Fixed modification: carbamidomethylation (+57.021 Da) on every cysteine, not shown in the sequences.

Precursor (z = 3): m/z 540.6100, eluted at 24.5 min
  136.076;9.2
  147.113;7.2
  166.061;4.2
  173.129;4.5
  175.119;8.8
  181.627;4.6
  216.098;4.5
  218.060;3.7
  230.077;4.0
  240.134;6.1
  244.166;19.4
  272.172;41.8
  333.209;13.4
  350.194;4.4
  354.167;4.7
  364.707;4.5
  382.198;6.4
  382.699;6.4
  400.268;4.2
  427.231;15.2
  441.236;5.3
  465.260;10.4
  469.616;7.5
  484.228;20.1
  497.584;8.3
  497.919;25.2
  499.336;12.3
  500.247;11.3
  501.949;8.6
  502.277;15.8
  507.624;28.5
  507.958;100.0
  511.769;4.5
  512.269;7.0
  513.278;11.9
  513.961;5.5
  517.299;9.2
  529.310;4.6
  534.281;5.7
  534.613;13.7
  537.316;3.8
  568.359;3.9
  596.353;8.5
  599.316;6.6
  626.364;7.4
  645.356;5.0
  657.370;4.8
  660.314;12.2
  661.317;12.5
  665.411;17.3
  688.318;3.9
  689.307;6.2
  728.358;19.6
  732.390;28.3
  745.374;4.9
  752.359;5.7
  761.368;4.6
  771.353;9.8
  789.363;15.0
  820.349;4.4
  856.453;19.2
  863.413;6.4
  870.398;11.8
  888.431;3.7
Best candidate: LKEDSDTVSQSSVPK - 99%
Matched intensity: 18%; Order not fixed by the main ion series: L1-D6, S11-V13
Peak annotations: 147.113 y1 | 244.166 y2 | 517.299 y5 | 645.356 y6 | 688.318 b6 | 728.358 b14-H2O++ | 732.390 y7 | 761.368 a7 | 771.353 b7-H2O | 789.363 b7 | 888.431 b8

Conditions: Sampled organism(s): Cricetulus griseus. Experimental condition: strain: CHO-K1GS (non-antibody producing); material: cell pellet; medium: CD FortiCHO with 4 mM L-glutamine; treatment: cycloheximide before harvest; dose: 100 µg/ml for 5 min; time: 96 h (exponential phase). Digestion was done with trypsin. Fragmentation was carried out by HCD, with Orbitrap Eclipse as the instrument.